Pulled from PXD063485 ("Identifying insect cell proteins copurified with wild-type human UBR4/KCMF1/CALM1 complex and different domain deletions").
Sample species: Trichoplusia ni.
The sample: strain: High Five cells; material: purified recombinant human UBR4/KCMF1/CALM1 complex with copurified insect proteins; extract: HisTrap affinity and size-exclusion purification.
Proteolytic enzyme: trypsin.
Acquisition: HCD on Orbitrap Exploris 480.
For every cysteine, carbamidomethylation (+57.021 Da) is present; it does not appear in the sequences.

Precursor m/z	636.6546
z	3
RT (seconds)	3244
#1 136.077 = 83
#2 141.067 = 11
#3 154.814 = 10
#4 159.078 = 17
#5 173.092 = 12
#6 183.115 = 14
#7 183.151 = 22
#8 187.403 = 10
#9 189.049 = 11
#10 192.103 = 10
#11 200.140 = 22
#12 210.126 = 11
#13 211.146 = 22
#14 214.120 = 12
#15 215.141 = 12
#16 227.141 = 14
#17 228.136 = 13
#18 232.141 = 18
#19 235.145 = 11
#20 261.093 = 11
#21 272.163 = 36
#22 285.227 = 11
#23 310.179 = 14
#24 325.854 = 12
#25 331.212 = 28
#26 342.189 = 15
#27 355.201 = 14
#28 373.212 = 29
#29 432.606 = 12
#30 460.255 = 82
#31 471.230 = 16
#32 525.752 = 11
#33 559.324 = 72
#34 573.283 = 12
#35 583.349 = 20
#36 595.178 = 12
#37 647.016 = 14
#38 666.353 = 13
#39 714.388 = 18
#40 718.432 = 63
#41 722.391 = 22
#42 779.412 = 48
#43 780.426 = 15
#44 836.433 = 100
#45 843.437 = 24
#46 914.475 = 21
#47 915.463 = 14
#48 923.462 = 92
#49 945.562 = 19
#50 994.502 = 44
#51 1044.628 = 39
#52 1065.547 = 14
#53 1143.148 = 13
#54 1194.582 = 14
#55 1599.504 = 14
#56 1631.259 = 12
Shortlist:
* TGLTPLMEAASGGYVEVGR | 99%
Theoretical neutral mass: 1906.9459 Da; Precursor error: -2.0 ppm; Matched intensity: 67%; Bonds covered: 15 of 18; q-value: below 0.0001; Protein match: Ankyrin repeat domain-containing protein 17 isoform X1 (LOC113496677, A0A7E5VUF2); Position in protein: 1459-1477; Taxon: Trichoplusia ni; Precursor neutral mass: 1906.942 Da
Assignments:
836.433: y8
923.462: y9
136.077: imm(Y)
460.255: y4
559.324: y5
779.412: y7
994.502: y10
272.163: b3
373.212: b4
331.212: y3
843.437: b8
183.151: internal PL-CO
211.146: internal PL
722.391: y6
914.475: b9
583.349: b6
714.388: b7
232.141: y2
159.078: b2
471.230: internal PLME
342.189: internal PLM
1065.547: y11
355.201: b4-H2O
1194.582: y12
215.141: internal LT
261.093: internal ME
141.067: b2-H2O